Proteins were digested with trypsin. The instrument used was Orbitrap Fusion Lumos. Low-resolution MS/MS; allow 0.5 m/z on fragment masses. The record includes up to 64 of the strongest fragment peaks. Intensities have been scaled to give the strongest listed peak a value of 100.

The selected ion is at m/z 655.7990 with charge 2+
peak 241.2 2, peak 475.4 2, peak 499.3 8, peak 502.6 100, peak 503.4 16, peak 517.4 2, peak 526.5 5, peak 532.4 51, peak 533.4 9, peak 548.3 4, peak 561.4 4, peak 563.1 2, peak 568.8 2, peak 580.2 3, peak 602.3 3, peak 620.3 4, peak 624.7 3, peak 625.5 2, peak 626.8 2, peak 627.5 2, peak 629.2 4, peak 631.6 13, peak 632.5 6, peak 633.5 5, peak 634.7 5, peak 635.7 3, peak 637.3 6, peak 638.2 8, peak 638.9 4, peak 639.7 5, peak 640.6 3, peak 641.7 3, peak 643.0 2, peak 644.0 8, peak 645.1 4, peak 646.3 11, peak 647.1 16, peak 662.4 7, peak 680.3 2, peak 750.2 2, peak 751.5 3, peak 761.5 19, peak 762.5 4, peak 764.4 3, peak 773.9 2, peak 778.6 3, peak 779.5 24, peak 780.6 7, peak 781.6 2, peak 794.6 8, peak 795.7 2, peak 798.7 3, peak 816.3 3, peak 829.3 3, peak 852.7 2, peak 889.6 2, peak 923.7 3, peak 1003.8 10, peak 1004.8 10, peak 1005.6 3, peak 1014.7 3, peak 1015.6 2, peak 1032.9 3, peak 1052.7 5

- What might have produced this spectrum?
  1. EEEEYVPRPY (confidence 99%)

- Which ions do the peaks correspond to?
  241.2: b2-18
499.3: b4-18
517.4: b4
532.4: y4
533.4: y4 iso1
631.6: y5
632.5: y5 iso1
647.1: parent-18^2
662.4: b5-18
680.3: b5
751.5: a6
761.5: b6-18
762.5: b6-18 iso1
779.5: b6
780.6: b6 iso1
794.6: y6
795.7: y6 iso1
923.7: y7
1014.7: b8-18
1052.7: y8

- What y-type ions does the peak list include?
  y4, y5, y6, y7 and y8.